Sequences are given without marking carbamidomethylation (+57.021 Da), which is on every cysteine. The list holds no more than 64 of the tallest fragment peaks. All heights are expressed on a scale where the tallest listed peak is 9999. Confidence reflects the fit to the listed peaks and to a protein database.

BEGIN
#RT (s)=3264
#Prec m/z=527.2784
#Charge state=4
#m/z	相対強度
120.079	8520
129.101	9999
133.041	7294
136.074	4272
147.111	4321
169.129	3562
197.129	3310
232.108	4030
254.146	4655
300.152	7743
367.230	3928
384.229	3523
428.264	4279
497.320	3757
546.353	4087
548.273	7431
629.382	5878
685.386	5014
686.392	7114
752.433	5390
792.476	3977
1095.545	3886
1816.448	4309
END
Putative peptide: LNRLPSACVGDM(ox)VMATVKK
Confidence in the match: 50%
Could also be: LNRLPSACVGDMVM(ox)ATVKK (prob. 40%)
Positional isomers that this scan does not fully resolve.
Neutral mass: 2105.084 Da
Identified fragments, assuming the first: y1-H2O (129.101); immonium C(cam) (133.041); y1 (147.111); b3 (384.229); b4 (497.320); y5 (546.353); y10^2+ (548.273); b7 (752.433); y10 (1095.545)

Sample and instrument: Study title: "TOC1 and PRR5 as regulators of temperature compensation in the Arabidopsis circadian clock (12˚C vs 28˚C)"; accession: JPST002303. The analysed material came from Arabidopsis thaliana. Proteolysis was carried out with trypsin. Instrument: Orbitrap Exploris 480; fragmentation: HCD.